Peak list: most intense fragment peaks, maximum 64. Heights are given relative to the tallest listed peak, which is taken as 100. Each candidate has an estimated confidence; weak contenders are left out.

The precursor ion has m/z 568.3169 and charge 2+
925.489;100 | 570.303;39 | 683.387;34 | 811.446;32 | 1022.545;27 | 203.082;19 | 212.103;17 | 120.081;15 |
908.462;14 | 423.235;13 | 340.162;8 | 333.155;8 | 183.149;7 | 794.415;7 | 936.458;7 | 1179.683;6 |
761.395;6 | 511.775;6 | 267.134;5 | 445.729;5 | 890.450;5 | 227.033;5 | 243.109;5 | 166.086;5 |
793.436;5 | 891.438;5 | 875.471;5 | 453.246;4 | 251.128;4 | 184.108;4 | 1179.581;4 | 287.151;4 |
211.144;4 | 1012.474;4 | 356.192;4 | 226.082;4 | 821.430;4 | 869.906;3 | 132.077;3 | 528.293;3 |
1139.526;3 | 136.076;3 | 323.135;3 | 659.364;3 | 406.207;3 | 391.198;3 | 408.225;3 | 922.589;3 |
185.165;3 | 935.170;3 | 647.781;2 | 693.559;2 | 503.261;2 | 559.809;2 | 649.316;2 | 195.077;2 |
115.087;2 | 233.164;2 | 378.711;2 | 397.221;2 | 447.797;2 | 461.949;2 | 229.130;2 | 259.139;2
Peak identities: 166.086: y1 +F, 267.134: y2 +T, 423.235: y3 +R, 570.303: y4 +F, 683.387: y5 +L, 811.446: y6 +Q, 925.489: y7 +N, 1022.545: y8 +P, 511.775: y8²⁺, 211.144: b2 +LP, 453.246: b4 +NQ, 406.207: y3-NH3, 793.436: y6-H2O, 794.415: y6-NH3, 397.221: y6-H2O²⁺, 908.462: y7-NH3, 503.261: y8-NH3²⁺, 183.149: a2, 559.809: parent-NH3²⁺, 184.108: internal PN-CO, 212.103: internal PN, 243.109: internal NQ, 340.162: internal PNQ, 356.192: internal NQL, 120.081: imm(F)
Ranked matches: {"LPNQLFRTF": 0.99}
Modifications: none | Elemental formula: C54H82N14O13 | Share of listed intensity explained: 70% | Backbone bonds with an ion: 8 of 8 | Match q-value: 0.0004 | Protein match: ATP-dependent RNA helicase DDX1 (DDX1, Q92499) | Residues: 732-740 | Measured neutral mass: 1134.619 Da | Stretches of unproven order: none

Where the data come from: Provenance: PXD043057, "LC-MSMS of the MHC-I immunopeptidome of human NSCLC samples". Organism: Homo sapiens. The sample: material: lung tumor tissue; clinical group: non-small cell lung carcinoma; extract: MHC class I immunoprecipitation (W6/32), eluted peptides. No enzymatic digestion preceded the measurement of these peptides. Instrument | orbitrap.